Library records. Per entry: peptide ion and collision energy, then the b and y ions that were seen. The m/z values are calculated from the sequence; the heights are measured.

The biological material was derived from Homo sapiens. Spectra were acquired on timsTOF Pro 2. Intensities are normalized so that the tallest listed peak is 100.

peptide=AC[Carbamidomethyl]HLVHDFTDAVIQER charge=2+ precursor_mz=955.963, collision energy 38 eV
369.134	85	b3
482.218	75	b4
545.304	100	y4
581.286	44	b5
715.410	75	y6
718.345	68	b6
833.372	81	b7
1078.553	81	y9
1196.515	87	b10
1330.639	55	y11

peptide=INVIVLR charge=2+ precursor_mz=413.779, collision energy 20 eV
228.134	44	b2
288.203	41	y2
327.203	53	b3
387.271	39	y3
500.355	100	y4
539.355	44	b5
599.424	79	y5
713.467	77	y6

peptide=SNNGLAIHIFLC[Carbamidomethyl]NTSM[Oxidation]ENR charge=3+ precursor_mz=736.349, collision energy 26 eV
316.125	37	b3
418.204	50	y3
434.185	37	y7²⁺
486.231	18	b5
514.200	74	y8²⁺
534.285	64	b10²⁺
557.268	44	b6
565.240	40	y4
570.742	32	y9²⁺
590.827	47	b11²⁺
652.272	32	y5
727.864	47	b13²⁺
753.320	45	y6
769.348	32	y12²⁺
778.388	34	b14²⁺
807.411	50	b8
825.890	45	y13²⁺
861.409	100	y14²⁺
867.362	36	y7
917.951	42	y15²⁺
946.461	57	y16²⁺
1003.483	23	y17²⁺
1027.393	19	y8
1067.563	18	b10
1140.477	32	y9

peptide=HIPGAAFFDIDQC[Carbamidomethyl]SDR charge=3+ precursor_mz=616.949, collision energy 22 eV
290.146	64	y2
333.137	66	y5²⁺
377.178	34	y3
421.221	46	b8²⁺
447.193	51	y7²⁺
476.262	24	b5
478.735	83	b9²⁺
504.706	34	y8²⁺
535.277	47	b10²⁺
537.209	56	y4
547.299	47	b6
578.240	66	y9²⁺
592.790	71	b11²⁺
665.267	77	y5
694.367	96	b7
780.294	100	y6
799.849	72	y14²⁺
841.436	52	b8
893.378	52	y7
956.462	86	b9
1008.405	38	y8
1069.547	51	b10
1155.474	70	y9

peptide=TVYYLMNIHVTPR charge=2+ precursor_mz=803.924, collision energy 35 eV
272.172	78	y2
364.187	64	b3
373.219	100	y3
472.288	60	y4
527.250	72	b4
609.347	27	y5
640.334	4	b5
722.431	47	y6
771.375	69	b6
836.474	62	y7
885.417	55	b7
967.514	56	y8
998.502	50	b8
1080.598	61	y9
1135.560	53	b9
1234.629	21	b10
1243.662	27	y10
1335.677	36	b11

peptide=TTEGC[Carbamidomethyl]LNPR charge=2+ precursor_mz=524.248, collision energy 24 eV
203.103	66	b2
272.172	88	y2
386.215	97	y3
499.299	63	y4
659.329	28	y5
662.281	25	b6
716.351	84	y6
776.324	35	b7
845.393	100	y7
946.441	34	y8

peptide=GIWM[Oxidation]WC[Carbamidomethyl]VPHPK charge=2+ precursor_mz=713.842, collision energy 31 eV
504.228	63	b4
577.346	62	y5
737.376	87	y6
850.337	100	b6
923.456	67	y7
1070.491	40	y8
1183.518	66	b9

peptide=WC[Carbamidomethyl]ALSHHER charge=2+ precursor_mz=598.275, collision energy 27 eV
304.162	100	y2
441.220	52	y3
531.238	36	b4
665.311	80	y5
778.395	53	y6
849.433	63	y7
1009.463	47	y8

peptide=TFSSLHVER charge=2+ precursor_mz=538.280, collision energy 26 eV
249.123	38	b2
304.162	34	y2
336.155	37	b3
423.187	38	b4
540.289	60	y4
653.373	14	y5
673.330	29	b6
740.405	25	y6
772.399	21	b7
827.437	100	y7
901.441	35	b8
974.505	7	y8

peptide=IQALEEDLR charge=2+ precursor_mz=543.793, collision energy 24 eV
242.150	54	b2
313.187	37	b3
403.230	40	y3
532.273	35	y4
661.315	100	y5
684.356	23	b6
774.399	63	y6
845.436	35	y7
973.495	26	y8

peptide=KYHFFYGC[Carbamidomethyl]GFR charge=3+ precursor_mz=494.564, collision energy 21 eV
298.634	71	y5²⁺
362.184	68	b5²⁺
379.209	30	y3
380.166	41	y6²⁺
429.224	42	b3
443.716	60	b6²⁺
527.234	53	y8²⁺
539.240	41	y4
576.293	47	b4
595.764	62	y9²⁺
596.261	100	y5
723.361	28	b5
759.324	28	y6
886.425	16	b6
906.393	11	y7

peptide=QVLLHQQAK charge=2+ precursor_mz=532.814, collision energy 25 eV
228.134	43	b2
341.218	53	b3
346.208	31	y3
474.267	27	y4
591.361	28	b5
611.326	46	y5
719.420	56	b6
724.410	30	y6
837.494	100	y7
847.478	28	b7
918.516	3	b8
936.562	43	y8

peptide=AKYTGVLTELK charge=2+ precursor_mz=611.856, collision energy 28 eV
200.139	65	b2
260.197	67	y2
363.203	60	b3
464.250	43	b4
490.287	34	y4
521.272	44	b5
603.371	62	y5
759.461	90	y7
860.509	64	y8
963.515	41	b9
1023.572	100	y9
1076.599	43	b10